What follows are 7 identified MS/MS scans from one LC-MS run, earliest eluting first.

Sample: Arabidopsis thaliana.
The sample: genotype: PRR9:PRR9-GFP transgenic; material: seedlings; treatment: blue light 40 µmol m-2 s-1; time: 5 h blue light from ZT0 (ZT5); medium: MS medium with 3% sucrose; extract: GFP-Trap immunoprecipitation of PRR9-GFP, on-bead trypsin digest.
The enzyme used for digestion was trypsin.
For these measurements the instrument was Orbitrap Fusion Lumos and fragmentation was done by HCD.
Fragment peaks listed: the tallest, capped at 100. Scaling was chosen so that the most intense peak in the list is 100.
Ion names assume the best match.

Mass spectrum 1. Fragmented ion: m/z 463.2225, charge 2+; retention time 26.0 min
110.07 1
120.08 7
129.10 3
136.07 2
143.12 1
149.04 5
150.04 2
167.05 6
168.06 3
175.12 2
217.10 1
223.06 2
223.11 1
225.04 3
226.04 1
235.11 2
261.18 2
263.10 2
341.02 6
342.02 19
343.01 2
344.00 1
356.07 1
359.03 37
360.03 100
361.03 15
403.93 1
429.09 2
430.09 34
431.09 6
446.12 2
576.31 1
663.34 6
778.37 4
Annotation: 120.08: imm F, 175.12: y1, 235.11: a2, 263.10: b2, 576.31: y5, 663.34: y6, 778.37: y7
Shortlist: {"FDSINSSR": "90%"}
Calculated mass: 924.4301 Da | Share of listed intensity explained: 8% | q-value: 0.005

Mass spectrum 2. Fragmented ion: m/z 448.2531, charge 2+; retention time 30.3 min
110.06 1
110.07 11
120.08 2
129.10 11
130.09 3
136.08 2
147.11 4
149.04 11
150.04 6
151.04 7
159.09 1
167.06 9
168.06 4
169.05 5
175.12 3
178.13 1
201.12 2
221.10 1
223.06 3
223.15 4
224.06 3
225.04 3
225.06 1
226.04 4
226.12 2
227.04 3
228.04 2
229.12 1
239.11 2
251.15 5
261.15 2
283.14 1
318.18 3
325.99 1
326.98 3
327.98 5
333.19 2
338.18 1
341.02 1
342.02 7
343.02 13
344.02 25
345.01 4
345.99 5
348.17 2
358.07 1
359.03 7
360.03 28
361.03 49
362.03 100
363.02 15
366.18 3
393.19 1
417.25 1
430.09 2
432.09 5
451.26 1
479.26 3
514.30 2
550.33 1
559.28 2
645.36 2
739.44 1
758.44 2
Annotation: 110.07: imm H, 129.10: y1-H2O, 130.09: y1-NH3, 147.11: y1, 223.15: a2, 251.15: b2, 261.15: y2, 318.18: y3, 338.18: a3, 348.17: b3-H2O, 366.18: b3, 417.25: y4, 451.26: a4, 479.26: b4, 645.36: y6, 758.44: y7
Shortlist: {"HLDLVGNK": "90%"}
Calculated mass: 894.4923 Da | Share of listed intensity explained: 14% | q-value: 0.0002

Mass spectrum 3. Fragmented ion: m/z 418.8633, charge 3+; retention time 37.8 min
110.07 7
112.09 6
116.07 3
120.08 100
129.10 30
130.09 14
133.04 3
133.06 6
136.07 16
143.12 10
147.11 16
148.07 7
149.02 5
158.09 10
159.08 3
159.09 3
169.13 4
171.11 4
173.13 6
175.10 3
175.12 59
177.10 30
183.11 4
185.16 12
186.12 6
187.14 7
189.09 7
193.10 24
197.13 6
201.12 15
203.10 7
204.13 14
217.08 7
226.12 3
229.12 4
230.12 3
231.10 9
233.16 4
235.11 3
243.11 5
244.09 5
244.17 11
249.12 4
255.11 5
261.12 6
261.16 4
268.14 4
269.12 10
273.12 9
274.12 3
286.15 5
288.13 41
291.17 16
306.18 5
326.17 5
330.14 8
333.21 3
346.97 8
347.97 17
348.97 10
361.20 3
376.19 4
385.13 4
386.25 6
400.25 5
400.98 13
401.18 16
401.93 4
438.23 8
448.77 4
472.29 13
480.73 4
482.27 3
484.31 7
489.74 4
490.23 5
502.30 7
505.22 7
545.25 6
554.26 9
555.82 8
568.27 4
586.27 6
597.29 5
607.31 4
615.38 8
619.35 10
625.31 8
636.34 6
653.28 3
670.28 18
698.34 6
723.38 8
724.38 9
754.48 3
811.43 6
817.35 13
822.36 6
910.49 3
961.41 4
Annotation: 112.09: imm R-NH3, 120.08: imm F, 129.10: y1-H2O, 130.09: y1-NH3, 147.11: y1, 186.12: y2-H2O, 204.13: y2, 249.12: a2, 291.17: y3, 385.13: int(PGDD), 438.23: y4, 480.73: y9-H2O 2+, 489.74: y9 2+, 545.25: y10-H2O 2+, 554.26: y10 2+, 817.35: b7, 822.36: y8
Shortlist: {"FERPGDDFSGK": "99%"}
Calculated mass: 1253.5677 Da | Share of listed intensity explained: 28% | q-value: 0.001

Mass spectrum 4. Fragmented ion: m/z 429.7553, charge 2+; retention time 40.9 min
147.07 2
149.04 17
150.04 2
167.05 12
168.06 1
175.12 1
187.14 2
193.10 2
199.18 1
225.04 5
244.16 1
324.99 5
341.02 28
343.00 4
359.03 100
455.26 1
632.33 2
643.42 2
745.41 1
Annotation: 175.12: y1, 199.18: a2, 632.33: y5, 745.41: y6
Shortlist: {"LLEQSLR": "90%"}
Calculated mass: 857.4971 Da | Share of listed intensity explained: 3% | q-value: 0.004

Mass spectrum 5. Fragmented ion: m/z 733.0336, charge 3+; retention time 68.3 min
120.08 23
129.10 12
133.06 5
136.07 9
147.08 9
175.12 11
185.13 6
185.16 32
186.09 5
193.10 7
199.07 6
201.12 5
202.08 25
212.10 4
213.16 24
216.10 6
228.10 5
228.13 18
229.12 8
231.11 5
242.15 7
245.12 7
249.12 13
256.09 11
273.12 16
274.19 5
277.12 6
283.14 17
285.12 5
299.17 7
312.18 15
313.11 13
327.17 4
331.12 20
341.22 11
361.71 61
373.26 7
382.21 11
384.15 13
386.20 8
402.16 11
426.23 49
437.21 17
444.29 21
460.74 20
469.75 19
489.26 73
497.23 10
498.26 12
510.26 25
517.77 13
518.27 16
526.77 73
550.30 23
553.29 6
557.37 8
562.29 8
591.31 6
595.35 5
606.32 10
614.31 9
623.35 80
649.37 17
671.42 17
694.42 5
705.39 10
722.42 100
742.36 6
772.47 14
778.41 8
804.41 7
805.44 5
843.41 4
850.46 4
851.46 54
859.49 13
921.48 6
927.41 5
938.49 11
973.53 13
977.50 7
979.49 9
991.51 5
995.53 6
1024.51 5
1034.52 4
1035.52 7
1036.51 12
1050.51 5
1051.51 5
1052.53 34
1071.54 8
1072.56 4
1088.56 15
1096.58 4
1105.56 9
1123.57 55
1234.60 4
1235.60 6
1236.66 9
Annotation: 120.08: imm F, 175.12: y1, 249.12: a2, 274.19: y2, 277.12: b2, 373.26: y3, 444.29: y4, 557.37: y5, 671.42: y6, 772.47: y7, 843.41: b7-H2O, 859.49: y8, 973.53: y9, 1034.52: y18 2+, 1071.54: y10-NH3, 1088.56: y10
Shortlist: {"EFIKNDNTFDNSTNIAVVR": "90%"}
Calculated mass: 2196.0811 Da | Share of listed intensity explained: 12% | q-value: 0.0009 | From protein: Uncharacterized methyltransferase At2g41040, chloroplastic (At2g41040, Q0WPT7) | Position in protein: 226-244

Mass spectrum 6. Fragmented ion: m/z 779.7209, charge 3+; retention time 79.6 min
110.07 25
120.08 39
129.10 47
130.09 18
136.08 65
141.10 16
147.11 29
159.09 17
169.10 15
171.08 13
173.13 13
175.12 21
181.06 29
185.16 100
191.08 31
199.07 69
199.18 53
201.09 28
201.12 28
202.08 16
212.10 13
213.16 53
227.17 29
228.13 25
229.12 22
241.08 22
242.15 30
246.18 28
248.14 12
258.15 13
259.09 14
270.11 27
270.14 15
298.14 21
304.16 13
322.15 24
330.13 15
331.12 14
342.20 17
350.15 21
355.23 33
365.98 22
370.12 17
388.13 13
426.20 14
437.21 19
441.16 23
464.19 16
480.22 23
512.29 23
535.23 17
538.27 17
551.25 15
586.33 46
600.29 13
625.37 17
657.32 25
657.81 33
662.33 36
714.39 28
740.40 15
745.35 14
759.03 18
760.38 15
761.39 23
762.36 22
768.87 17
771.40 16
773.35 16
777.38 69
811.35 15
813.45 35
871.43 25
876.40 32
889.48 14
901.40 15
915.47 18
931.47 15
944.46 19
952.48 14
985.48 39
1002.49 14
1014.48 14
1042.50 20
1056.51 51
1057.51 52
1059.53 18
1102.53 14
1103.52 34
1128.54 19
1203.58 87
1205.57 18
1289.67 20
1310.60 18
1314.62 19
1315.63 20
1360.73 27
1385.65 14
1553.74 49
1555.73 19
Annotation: 120.08: imm F, 129.10: y1-H2O, 130.09: y1-NH3, 136.08: imm Y, 147.11: y1, 185.16: a2, 213.16: b2, 246.18: y2, 342.20: b3, 370.12: int(EEE-H2O), 388.13: int(EEE), 426.20: int(PAEQ), 600.29: b5, 768.87: y13-NH3 2+, 777.38: y13 2+, 813.45: y6, 952.48: b9, 1057.51: y8, 1103.52: y19-H2O 2+, 1128.54: y9, 1385.65: y11, 1553.74: y13
Shortlist: {"LVEEEALPAEQADEFKEYVK": "99%"}
Calculated mass: 2336.1424 Da | Share of listed intensity explained: 30% | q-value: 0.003

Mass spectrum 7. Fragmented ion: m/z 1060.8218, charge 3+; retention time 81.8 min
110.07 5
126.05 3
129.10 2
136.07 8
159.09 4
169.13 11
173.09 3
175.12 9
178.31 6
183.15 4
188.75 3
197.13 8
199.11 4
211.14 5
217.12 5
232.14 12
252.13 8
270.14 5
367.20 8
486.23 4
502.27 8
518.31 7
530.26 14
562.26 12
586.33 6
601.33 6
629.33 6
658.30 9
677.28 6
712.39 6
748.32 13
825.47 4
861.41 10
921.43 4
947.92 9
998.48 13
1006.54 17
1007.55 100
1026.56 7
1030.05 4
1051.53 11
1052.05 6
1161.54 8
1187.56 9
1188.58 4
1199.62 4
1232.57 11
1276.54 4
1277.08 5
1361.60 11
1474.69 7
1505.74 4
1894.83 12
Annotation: 110.07: imm H, 136.07: imm Y, 169.13: a2, 175.12: y1, 197.13: b2, 232.14: y2, 252.13: int(PTA-H2O), 270.14: int(PTA), 367.20: int(PPTA), 530.26: int(PPTAY), 562.26: y5, 601.33: a6, 629.33: b6, 677.28: y6, 748.32: y7, 861.41: y8, 947.92: y16 2+, 1161.54: y10, 1232.57: y11, 1361.60: y12, 1474.69: y13, 1894.83: y16
Shortlist: {"VPPTAYPLTGSSDPC[Carbamidomethyl]YIEAYHLADTNDGR": "99%"}
Calculated mass: 3179.4506 Da | Share of listed intensity explained: 42% | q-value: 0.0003